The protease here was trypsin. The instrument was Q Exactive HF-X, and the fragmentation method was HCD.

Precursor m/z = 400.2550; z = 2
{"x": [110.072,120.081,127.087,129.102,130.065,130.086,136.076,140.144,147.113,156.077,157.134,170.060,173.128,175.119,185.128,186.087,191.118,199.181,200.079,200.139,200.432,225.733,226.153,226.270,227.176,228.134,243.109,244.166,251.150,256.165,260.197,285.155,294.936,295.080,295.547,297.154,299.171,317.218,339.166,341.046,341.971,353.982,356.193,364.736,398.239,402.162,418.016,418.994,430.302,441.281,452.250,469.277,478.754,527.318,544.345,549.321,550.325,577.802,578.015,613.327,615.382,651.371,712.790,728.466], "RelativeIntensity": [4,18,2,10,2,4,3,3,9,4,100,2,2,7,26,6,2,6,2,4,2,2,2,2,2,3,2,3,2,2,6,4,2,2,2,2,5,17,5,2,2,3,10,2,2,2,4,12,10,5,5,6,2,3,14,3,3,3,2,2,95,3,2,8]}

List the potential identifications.
1) ALANLGLK [99%]

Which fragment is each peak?
129.102 y1-18; 130.086 y1-17; 147.113 y1; 157.134 a2; 185.128 b2; 186.087 int. AN; 200.139 int. NL-28; 228.134 int. NL; 256.165 b3; 260.197 y2; 285.155 int. NLG; 299.171 int. LAN; 317.218 y3; 356.193 int. ANLG; 364.736 y7^2; 398.239 int. NLGL; 430.302 y4; 527.318 y5-17; 544.345 y5; 615.382 y6; 728.466 y7